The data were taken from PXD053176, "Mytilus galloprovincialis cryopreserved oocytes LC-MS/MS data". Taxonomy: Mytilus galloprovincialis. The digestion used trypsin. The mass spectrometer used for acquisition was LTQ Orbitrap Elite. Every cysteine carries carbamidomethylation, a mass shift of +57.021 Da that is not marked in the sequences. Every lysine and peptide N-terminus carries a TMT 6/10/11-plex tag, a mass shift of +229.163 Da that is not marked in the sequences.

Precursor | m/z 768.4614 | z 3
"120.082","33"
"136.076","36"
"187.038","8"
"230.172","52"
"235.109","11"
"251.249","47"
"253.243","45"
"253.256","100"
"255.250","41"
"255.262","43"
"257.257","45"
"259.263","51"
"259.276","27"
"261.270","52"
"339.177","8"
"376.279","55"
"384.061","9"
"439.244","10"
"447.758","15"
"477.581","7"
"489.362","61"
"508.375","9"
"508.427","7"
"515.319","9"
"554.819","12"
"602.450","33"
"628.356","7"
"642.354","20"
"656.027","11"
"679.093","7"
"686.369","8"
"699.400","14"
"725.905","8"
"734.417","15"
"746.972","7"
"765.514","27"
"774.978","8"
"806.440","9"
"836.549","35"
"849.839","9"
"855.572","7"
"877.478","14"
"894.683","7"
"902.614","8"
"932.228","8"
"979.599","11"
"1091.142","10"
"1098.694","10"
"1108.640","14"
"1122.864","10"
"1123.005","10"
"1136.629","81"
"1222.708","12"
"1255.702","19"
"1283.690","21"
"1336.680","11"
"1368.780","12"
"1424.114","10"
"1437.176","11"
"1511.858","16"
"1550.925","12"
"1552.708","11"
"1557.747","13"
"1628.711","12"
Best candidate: ERPPNAIEFLAAYLLK
Estimated probability: 99%
Runners-up: none
Mods: only the fixed ones | Elemental formula: C103[13C]8H177N23[15N]2O27 | Share of listed intensity explained: 42% | Bonds covered: 9 of 15 | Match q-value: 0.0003 | Protein match: Protein dpy-30 homolog (MGAL_10B044508, A0A8B6BZA3) | Observed mass: 2302.362 Da | Order not shown by the fragments: E1-R2, P3-A6, I7-E8, L10-A11
Peak identities:
  120.082 imm(F)
  136.076 imm(Y)
  230.172 intact tag
  376.279 y1
  439.244 b6-NH3(2+)
  447.758 b6(2+)
  489.362 y2
  515.319 b2
  602.450 y3
  642.354 b9(2+)
  725.905 b11-NH3(2+)
  734.417 b11(2+)
  765.514 y4
  806.440 b5-NH3
  836.549 y5
  877.478 b6-NH3
  1108.640 a8
  1136.629 b8
  1255.702 a9
  1283.690 b9